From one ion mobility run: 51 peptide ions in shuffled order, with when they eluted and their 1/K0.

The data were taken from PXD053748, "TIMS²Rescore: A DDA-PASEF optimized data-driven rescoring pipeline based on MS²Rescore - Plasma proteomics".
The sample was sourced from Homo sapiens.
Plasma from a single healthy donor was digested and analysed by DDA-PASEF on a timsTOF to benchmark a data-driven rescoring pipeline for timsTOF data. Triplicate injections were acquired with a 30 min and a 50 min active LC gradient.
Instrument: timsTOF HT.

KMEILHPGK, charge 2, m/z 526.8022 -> 1/K0 0.883, RT 15.8 min
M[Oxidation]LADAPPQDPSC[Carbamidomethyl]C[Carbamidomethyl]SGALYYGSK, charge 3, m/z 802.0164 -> 1/K0 0.936, RT 41.5 min
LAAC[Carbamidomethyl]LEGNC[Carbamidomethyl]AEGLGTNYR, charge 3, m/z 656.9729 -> 1/K0 0.940, RT 43.0 min
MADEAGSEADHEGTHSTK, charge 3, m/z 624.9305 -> 1/K0 0.892, RT 6.2 min
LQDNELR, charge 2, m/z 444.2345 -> 1/K0 0.797, RT 12.5 min
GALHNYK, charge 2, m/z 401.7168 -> 1/K0 0.787, RT 5.9 min
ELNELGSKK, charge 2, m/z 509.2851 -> 1/K0 0.860, RT 10.0 min
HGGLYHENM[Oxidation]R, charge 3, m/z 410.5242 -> 1/K0 0.773, RT 5.8 min
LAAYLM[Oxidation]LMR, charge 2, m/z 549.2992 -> 1/K0 0.892, RT 49.3 min
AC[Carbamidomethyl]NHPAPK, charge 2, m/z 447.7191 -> 1/K0 0.774, RT 0.3 min
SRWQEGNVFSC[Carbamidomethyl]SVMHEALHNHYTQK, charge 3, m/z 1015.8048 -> 1/K0 1.140, RT 45.2 min
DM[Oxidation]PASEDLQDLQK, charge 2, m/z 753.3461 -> 1/K0 0.997, RT 32.3 min
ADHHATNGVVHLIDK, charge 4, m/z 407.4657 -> 1/K0 0.738, RT 22.6 min
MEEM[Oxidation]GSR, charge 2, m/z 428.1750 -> 1/K0 0.751, RT 1.3 min
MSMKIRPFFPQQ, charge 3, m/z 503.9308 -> 1/K0 0.770, RT 48.1 min
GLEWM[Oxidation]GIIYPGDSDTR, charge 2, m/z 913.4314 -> 1/K0 1.121, RT 50.9 min
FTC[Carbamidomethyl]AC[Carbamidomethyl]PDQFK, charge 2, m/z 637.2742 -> 1/K0 0.905, RT 28.4 min
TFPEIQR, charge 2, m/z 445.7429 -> 1/K0 0.779, RT 31.2 min
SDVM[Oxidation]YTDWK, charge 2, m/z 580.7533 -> 1/K0 0.859, RT 30.4 min
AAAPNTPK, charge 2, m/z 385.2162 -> 1/K0 0.747, RT 6.3 min
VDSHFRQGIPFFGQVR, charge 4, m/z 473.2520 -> 1/K0 0.809, RT 48.3 min
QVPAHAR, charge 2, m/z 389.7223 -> 1/K0 0.747, RT 2.3 min
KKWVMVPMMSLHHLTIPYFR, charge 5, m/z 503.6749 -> 1/K0 0.825, RT 50.9 min
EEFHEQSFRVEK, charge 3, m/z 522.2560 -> 1/K0 0.807, RT 23.7 min
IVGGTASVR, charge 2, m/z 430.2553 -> 1/K0 0.775, RT 12.2 min
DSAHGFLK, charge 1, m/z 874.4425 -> 1/K0 1.160, RT 16.8 min
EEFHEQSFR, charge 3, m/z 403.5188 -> 1/K0 0.785, RT 18.9 min
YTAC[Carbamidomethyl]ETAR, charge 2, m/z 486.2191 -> 1/K0 0.815, RT 6.9 min
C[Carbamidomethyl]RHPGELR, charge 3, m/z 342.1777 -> 1/K0 0.730, RT 5.5 min
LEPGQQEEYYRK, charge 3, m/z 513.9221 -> 1/K0 0.775, RT 16.7 min
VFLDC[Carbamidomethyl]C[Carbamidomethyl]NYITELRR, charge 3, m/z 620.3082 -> 1/K0 0.891, RT 48.2 min
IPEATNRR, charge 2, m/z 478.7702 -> 1/K0 0.833, RT 6.3 min
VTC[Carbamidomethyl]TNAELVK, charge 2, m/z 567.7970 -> 1/K0 0.888, RT 19.2 min
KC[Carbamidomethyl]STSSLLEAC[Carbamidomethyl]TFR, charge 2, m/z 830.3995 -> 1/K0 1.069, RT 39.5 min
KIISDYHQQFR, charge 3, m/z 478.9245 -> 1/K0 0.806, RT 21.0 min
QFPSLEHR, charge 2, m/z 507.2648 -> 1/K0 0.868, RT 25.7 min
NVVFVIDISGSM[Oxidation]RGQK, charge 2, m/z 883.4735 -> 1/K0 1.171, RT 48.5 min
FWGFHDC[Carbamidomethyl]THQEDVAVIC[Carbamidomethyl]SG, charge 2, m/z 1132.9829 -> 1/K0 1.215, RT 48.5 min
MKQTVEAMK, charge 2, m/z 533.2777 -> 1/K0 0.860, RT 9.9 min
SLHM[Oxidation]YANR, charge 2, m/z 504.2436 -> 1/K0 0.839, RT 6.9 min
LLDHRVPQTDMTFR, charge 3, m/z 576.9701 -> 1/K0 0.819, RT 37.8 min
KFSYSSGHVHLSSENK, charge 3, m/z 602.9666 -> 1/K0 0.852, RT 17.6 min
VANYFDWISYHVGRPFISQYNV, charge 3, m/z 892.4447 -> 1/K0 1.014, RT 51.8 min
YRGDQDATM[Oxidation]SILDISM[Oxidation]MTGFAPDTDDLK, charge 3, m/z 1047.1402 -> 1/K0 1.100, RT 51.5 min
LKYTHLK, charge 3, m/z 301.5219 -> 1/K0 0.689, RT 8.9 min
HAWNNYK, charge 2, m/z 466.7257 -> 1/K0 0.815, RT 9.8 min
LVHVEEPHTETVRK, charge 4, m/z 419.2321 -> 1/K0 0.747, RT 16.1 min
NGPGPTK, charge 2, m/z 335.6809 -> 1/K0 0.682, RT 0.5 min
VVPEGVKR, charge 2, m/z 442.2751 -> 1/K0 0.808, RT 8.4 min
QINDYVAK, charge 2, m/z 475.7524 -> 1/K0 0.839, RT 17.9 min
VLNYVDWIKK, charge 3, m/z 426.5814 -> 1/K0 0.738, RT 47.5 min